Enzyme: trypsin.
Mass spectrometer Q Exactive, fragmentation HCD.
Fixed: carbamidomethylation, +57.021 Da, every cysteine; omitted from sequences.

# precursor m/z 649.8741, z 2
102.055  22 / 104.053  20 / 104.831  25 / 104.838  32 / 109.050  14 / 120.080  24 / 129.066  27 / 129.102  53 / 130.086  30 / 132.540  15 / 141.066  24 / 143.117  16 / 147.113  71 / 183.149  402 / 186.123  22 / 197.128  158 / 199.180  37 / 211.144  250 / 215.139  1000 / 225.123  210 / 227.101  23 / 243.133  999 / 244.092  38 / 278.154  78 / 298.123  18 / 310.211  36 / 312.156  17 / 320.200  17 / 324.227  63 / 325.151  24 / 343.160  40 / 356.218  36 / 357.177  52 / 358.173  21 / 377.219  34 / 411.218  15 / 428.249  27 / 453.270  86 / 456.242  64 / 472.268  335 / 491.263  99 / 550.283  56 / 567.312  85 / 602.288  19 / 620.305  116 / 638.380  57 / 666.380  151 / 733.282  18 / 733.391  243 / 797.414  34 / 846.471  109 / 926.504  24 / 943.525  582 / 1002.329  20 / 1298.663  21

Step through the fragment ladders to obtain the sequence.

Given a precursor m/z of 649.8741 and a charge of 2+, the neutral mass equals 1297.734 Da.

We read the y series from the C-terminus, starting from water plus a proton (19.018):
y1 147.113: +128.095 = K
y2 278.154: +131.041 = M
y3 377.219: +99.065 = V
y4 491.263: +114.044 = N
y5 620.305: +129.042 = E
y6 733.391: +113.086 = L/I
y7 846.471: +113.080 = L/I
y8 943.525: +97.054 = P
Step from the final y ion to the whole peptide (MH+): 355.22 = an unread stretch

b series, N-terminal end first, starting from the mass of a proton (1.007):
b2 243.133: +242.126 = a gap that could be E + L/I, or K + N
b3 356.218: +113.085 = L/I
b4 453.270: +97.052 = P

Reading, N- to C-terminus: [242.126 Da]LPLLENVMK (unresolved stretches are given as masses). Each L may be isoleucine.

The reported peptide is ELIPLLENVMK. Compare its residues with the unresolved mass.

Gap 242.126 -> EL (242.127)
Total: 1297.732 Da calculated, 1297.734 Da from the precursor.

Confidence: 99%
Peak assignments: 102.055 is a1, 104.053 is imm(M), 129.102 is y1-18, 130.086 is y1-17, 147.113 is y1, 183.149 is internal IP-28, 211.144 is internal IP, 215.139 is a2, 225.123 is b2-18, 243.133 is b2, 244.092 is internal EN, 278.154 is y2, 324.227 is internal LIP, 325.151 is internal ENV-18, 343.160 is internal ENV, 356.218 is b3, 357.177 is internal LEN, 377.219 is y3, 453.270 is b4, 456.242 is internal LENV, 472.268 is y8^2, 491.263 is y4, 567.312 is internal PLLEN, 602.288 is y5-18, 620.305 is y5, 666.380 is internal PLLENV, 733.391 is y6, 846.471 is y7, 926.504 is y8-17, 943.525 is y8